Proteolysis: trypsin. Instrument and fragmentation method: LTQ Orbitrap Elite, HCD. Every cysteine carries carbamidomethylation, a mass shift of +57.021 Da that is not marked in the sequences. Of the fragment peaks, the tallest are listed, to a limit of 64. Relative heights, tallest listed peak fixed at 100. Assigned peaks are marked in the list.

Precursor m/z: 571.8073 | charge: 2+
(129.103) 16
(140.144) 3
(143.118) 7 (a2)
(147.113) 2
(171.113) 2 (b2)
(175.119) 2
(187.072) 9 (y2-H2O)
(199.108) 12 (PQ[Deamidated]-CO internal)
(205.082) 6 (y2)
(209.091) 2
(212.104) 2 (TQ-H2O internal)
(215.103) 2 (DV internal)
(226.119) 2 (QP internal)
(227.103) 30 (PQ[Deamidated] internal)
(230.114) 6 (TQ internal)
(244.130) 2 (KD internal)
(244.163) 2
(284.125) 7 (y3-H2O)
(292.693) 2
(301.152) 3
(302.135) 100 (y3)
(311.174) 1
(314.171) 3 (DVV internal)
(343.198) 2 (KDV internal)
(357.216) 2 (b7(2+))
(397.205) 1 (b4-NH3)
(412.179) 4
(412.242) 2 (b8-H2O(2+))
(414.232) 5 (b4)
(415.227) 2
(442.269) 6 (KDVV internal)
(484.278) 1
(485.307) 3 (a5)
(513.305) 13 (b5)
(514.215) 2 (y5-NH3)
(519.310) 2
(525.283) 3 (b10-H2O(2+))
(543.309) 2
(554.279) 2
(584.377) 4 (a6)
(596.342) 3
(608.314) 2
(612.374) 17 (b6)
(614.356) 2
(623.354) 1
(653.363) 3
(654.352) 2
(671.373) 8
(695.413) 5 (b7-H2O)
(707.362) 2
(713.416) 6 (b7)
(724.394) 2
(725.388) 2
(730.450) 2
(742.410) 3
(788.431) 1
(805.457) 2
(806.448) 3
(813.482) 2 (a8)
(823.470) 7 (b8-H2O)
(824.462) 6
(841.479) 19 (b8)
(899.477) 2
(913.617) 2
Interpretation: GIKDVVTQPQ[Deamidated]G
Probability: 98%
Explained intensity: 75%; Precursor neutral mass: 1141.600 Da